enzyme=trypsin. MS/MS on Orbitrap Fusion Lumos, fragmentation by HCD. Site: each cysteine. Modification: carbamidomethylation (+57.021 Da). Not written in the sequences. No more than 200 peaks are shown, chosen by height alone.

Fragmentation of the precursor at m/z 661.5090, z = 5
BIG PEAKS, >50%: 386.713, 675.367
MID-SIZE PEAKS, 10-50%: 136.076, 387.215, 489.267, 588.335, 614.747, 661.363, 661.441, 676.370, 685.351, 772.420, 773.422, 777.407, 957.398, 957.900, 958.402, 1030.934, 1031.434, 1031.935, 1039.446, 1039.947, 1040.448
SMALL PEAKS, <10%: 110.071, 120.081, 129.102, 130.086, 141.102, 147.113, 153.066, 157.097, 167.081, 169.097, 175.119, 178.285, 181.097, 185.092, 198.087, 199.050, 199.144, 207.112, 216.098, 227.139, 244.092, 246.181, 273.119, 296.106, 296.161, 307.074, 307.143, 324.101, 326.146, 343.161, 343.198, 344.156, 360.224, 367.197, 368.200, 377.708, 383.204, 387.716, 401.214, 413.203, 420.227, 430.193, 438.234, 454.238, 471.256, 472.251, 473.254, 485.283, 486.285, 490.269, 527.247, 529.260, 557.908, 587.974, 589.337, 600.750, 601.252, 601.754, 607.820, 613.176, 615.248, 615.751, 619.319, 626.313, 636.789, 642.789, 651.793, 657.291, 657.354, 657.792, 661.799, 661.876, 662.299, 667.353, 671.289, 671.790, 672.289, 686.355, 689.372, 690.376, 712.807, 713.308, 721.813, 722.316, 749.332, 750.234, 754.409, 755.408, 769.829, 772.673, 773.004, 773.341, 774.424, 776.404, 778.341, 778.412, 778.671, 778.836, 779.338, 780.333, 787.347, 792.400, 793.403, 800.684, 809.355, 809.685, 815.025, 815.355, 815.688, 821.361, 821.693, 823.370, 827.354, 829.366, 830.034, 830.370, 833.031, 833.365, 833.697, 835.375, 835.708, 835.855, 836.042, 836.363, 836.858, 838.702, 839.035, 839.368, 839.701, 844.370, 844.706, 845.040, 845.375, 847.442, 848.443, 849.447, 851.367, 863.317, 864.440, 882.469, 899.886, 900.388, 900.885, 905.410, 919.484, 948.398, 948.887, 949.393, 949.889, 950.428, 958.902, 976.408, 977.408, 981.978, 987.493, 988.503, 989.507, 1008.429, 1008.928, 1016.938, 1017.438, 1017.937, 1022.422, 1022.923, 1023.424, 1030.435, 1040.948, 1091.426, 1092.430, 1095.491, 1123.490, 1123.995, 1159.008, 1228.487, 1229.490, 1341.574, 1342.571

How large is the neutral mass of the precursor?
It is 3302.509 Da, since (m/z − 1.00728) × 5 gives that value.

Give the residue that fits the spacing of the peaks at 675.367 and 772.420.
For a gap of 97.053, the match is proline (P), with residue mass 97.053.

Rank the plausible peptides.
- YCCEHLLDHITNNQDFKGSAGAPSVENVK, secure, 99%

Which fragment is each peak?
imm(H): 110.071
imm(F): 120.081
y1-H2O: 129.102
y1-NH3: 130.086
imm(Y): 136.076
int AP-CO: 141.102
y1: 147.113
int PS-CO: 157.097
int PS-H2O: 167.081
int AP: 169.097
int PS: 185.092
int TN-H2O: 198.087
int TN: 216.098
int QD: 244.092
y2: 246.181
int GSAG: 273.119
a2: 296.106
b2: 324.101
int VEN: 343.161
y3-NH3: 343.198
y3: 360.224
y7-H2O++: 377.708
y7++: 386.713
y7++ M+1: 387.215
y7++ M+2: 387.716
int PSVE: 413.203
int FKGS: 420.227
int SVEN: 430.193
y4-H2O: 471.256
y4: 489.267
y4 M+1: 490.269
int PSVEN: 527.247
y5: 588.335
y5 M+1: 589.337
b4: 613.176
b9++: 614.747
b9++ M+1: 615.248
b9++ M+2: 615.751
int PSVENV: 626.313
y6-H2O: 657.354
b10++: 671.289
b10++ M+1: 671.790
b10++ M+2: 672.289
y6: 675.367
y6 M+1: 676.370
b11-H2O++: 712.807
b11-H2O++ M+1: 713.308
b11++: 721.813
b11++ M+1: 722.316
b18+++: 749.332
b5: 750.234
y7-H2O: 754.409
y7-H2O M+1: 755.408
b12-H2O++: 769.829
y7: 772.420
b19+++: 778.341
b19+++ M+1: 778.671
b12++: 778.836
b12++ M+1: 779.338
b13++: 835.855
b13++ M+1: 836.363
b13++ M+2: 836.858
b22+++: 844.706
b22+++ M+1: 845.040
b22+++ M+2: 845.375
b6: 863.317
y9-H2O: 882.469
b14++: 899.886
b14++ M+1: 900.388
b14++ M+2: 900.885
b15-H2O++: 948.398
b15-NH3++: 948.887
b15-NH3++ M+1: 949.393
b15-NH3++ M+2: 949.889
b15++: 957.398
b15++ M+1: 957.900
b15++ M+2: 958.402
b15++ M+3: 958.902
b7: 976.408
b7 M+1: 977.408
y19++: 981.978
b16-NH3++: 1022.422
b16-NH3++ M+1: 1022.923
b16-NH3++ M+2: 1023.424
b16++: 1030.934
b16++ M+1: 1031.434
b16++ M+2: 1031.935
b8: 1091.426
b8 M+1: 1092.430
b18++: 1123.490
b18++ M+1: 1123.995
b9: 1228.487
b9 M+1: 1229.490
b10: 1341.574
b10 M+1: 1342.571

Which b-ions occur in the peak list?
b2, b4, b5, b6, b7, b8, b9, b10, b11, b12, b13, b14, b15, b16, b18, b19 and b22.

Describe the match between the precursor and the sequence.
Calculated m/z: 661.5090; error: 0.0 ppm.

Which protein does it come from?
Protein phosphatase 1A (PPM1A, P35813), residues 70 to 98.